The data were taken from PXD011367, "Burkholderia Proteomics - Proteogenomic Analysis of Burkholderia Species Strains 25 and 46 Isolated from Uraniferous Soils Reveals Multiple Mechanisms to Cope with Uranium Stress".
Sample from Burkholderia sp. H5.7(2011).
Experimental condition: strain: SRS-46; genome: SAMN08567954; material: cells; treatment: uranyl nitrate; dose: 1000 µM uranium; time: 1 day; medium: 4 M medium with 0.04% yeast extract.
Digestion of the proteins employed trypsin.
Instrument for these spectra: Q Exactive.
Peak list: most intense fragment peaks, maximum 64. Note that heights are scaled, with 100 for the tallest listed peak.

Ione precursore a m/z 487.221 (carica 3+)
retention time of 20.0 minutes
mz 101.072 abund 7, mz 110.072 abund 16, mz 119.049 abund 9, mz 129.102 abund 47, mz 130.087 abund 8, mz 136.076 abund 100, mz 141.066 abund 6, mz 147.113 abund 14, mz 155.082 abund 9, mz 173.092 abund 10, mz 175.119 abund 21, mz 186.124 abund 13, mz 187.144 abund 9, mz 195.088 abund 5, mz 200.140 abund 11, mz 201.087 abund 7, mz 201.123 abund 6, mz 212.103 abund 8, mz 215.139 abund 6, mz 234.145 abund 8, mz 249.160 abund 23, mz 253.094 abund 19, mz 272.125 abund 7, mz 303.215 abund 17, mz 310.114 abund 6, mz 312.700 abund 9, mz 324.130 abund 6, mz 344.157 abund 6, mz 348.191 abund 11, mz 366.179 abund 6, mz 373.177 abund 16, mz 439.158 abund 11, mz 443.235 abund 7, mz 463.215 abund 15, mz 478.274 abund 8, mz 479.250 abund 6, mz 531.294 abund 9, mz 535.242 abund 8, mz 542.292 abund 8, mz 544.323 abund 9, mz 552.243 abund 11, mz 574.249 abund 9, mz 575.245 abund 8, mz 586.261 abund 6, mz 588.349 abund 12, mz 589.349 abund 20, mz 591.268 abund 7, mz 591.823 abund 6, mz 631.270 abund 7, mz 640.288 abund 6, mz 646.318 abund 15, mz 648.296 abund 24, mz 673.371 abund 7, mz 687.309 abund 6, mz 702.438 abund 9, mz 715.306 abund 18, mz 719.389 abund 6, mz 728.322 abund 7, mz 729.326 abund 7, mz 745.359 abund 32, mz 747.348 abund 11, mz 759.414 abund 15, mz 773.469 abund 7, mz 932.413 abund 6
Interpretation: YLDHGEPGQDNSK
Confidence: 99%
Monoisotopic mass: 1458.6375 Da
Intensity explained: 53%
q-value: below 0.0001
Measured neutral mass: 1458.641 Da
Peak annotations:
  101.072 imm(Q)
  110.072 imm(H)
  129.102 y1-H2O
  130.087 y1-NH3
  136.076 imm(Y)
  147.113 y1
  155.082 internal-PG
  195.088 internal-HG
  234.145 y2
  249.160 a2
  253.094 internal-DH
  310.114 internal-DHG
  324.130 internal-HGE
  348.191 y3
  366.179 internal-LDH
  373.177 y7^2
  439.158 internal-DHGE
  463.215 y4
  574.249 y5-NH3
  586.261 b5
  591.268 y5
  631.270 y6-NH3
  640.288 y12-NH3^2
  648.296 y6
  687.309 a6
  715.306 b6
  728.322 y7-NH3